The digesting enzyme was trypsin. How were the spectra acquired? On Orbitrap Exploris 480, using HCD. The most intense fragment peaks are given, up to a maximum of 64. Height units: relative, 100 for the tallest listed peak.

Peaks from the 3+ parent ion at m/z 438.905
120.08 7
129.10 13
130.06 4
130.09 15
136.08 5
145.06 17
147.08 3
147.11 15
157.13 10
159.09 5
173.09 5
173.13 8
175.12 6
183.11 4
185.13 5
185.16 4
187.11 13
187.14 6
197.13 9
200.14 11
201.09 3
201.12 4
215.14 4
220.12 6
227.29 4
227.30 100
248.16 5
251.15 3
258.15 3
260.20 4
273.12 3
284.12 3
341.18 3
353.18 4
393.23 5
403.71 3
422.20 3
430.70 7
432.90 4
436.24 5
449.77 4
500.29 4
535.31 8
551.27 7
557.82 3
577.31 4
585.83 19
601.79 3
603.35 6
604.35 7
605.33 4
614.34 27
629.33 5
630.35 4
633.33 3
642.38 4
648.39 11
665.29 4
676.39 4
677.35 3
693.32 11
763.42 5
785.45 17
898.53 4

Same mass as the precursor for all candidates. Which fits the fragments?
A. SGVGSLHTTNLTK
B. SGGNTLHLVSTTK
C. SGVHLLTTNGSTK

B.

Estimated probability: 0.99
Fragment assignments:
129.10 → y1-H2O
130.09 → y1-NH3
145.06 → b2
147.11 → y1
248.16 → y2
273.12 → int GNT
393.23 → y7 2+
432.90 → precursor-H2O 3+
436.24 → y4
449.77 → y8 2+
500.29 → y9 2+
535.31 → y5
577.31 → y11-NH3 2+
585.83 → y11 2+
605.33 → y12-H2O 2+
614.34 → y12 2+
648.39 → y6
785.45 → y7
898.53 → y8